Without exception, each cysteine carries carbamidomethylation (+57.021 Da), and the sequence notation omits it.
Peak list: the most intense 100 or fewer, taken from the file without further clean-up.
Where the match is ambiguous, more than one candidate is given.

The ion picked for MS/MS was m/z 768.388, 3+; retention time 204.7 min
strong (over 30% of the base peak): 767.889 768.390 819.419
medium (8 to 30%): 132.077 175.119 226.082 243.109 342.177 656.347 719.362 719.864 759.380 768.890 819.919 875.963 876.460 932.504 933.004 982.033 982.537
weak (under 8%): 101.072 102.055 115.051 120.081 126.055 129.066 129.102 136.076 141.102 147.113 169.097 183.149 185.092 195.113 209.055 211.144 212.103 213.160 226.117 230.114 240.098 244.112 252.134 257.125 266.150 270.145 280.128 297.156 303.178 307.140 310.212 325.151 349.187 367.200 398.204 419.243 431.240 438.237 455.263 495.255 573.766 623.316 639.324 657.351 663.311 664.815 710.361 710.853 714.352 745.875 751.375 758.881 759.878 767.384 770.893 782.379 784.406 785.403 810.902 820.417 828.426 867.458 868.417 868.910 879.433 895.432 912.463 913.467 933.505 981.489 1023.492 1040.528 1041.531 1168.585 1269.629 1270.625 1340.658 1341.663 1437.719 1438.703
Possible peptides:
  NQVIIPLVLS[Phospho]PDRDEDLMR, near certain, 99%
PTMs: phosphorylation on S10; Formula: C96H164N27O34PS; Share of listed intensity explained: 49%; Backbone bonds with an ion: 8 of 18; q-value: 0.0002; Protein match: Mediator of RNA polymerase II transcription subunit 8 (MED8, Q96G25); Taxon: Homo sapiens
Identified fragments: 175.119: y1+, 419.243: y3+, 663.311: y5+, 573.766: y9++, 868.417: y14++, 981.489: y16++, 243.109: b2+, 342.177: b3+, 455.263: b4+, 664.815: y11-H3PO4++, 714.352: y12-H3PO4++, 770.893: y13-H3PO4++, 819.419: y14-H3PO4++, 875.963: y15-H3PO4++, 932.504: y16-H3PO4++, 982.033: y17-H3PO4++, 226.082: b2-NH3+, 325.151: b3-NH3+, 438.237: b4-NH3+, 768.390: prec+++, 183.149: int IP-CO, 211.144: int IP, 213.160: int VI, 310.212: int PLV, 101.072: immonium Q, 102.055: immonium E, 244.112: b2+ iso1, 819.919: y14-H3PO4++ iso1, 820.417: y14-H3PO4++ iso2, 876.460: y15-H3PO4++ iso1, 933.004: y16-H3PO4++ iso1, 933.505: y16-H3PO4++ iso2, 982.537: y17-H3PO4++ iso1

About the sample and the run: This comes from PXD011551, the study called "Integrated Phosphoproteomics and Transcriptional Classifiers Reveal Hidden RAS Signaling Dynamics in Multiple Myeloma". Sampled organism(s): Homo sapiens. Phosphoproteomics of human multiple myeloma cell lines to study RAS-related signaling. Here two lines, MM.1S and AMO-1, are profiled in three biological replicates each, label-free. Experimental condition: health: multiple myeloma; strain: AMO-1; extract: phosphopeptide enrichment (Fe3+-IMAC). The proteins were cleaved with trypsin. Setup: Q Exactive Plus, HCD.